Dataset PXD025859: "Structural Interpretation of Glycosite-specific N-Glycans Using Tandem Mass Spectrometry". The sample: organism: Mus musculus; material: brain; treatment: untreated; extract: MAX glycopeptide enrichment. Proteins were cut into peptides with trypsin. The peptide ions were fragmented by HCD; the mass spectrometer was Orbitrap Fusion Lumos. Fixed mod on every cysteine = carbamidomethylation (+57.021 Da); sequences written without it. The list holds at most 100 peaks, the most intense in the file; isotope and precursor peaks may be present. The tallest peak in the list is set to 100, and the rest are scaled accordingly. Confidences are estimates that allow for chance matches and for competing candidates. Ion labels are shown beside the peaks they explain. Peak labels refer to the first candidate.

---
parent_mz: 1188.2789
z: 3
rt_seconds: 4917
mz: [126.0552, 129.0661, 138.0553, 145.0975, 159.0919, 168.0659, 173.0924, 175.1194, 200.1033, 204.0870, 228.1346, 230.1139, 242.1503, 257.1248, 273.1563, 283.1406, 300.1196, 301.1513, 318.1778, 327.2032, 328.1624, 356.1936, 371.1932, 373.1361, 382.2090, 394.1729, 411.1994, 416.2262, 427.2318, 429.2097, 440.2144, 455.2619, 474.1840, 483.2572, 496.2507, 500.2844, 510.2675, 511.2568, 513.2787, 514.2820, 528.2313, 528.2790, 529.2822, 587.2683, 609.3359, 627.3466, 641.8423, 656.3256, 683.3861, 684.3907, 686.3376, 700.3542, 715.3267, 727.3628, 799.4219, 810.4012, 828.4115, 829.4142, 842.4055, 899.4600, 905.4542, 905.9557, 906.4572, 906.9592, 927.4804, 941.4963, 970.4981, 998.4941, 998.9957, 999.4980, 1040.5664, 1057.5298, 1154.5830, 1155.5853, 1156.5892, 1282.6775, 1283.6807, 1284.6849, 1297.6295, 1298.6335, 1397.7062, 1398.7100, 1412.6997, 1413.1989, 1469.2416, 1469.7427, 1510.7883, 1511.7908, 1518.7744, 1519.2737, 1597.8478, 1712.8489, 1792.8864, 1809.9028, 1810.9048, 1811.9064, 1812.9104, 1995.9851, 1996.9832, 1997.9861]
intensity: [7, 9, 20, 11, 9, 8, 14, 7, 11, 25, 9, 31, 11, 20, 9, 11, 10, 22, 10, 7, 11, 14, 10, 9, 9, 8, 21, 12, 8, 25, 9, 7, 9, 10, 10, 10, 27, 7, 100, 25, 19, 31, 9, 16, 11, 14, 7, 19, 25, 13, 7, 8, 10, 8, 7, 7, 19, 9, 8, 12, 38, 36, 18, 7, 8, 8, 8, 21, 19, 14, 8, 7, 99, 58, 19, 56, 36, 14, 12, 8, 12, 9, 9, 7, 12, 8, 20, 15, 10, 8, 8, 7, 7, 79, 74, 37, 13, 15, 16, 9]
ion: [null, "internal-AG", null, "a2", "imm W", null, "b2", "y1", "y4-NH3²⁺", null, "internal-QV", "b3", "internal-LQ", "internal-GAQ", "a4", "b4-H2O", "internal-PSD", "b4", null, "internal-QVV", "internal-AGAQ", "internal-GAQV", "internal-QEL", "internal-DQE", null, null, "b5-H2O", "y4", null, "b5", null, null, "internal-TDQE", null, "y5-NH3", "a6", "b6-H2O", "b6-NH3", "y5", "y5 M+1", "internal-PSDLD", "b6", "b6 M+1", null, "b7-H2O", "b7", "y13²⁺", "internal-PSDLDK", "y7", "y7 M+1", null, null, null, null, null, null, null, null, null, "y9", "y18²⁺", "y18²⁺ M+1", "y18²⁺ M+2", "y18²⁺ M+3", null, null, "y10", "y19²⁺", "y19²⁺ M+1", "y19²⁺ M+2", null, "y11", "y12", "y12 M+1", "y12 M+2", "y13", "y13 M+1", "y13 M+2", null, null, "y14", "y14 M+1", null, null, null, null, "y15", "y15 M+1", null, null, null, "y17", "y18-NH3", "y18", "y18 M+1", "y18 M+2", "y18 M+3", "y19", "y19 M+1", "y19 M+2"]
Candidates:
1. TAGAQVVLTDQELQLWPSDLDKPSASEGLPPGSR (prob. 0.99)
Modifications: none
Error: +5.5 ppm
Explained intensity: 81%
Bonds covered: 20 of 33
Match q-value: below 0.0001
From protein: 2',3'-cyclic-nucleotide 3'-phosphodiesterase (Cnp, P16330)
Position in protein: 294-327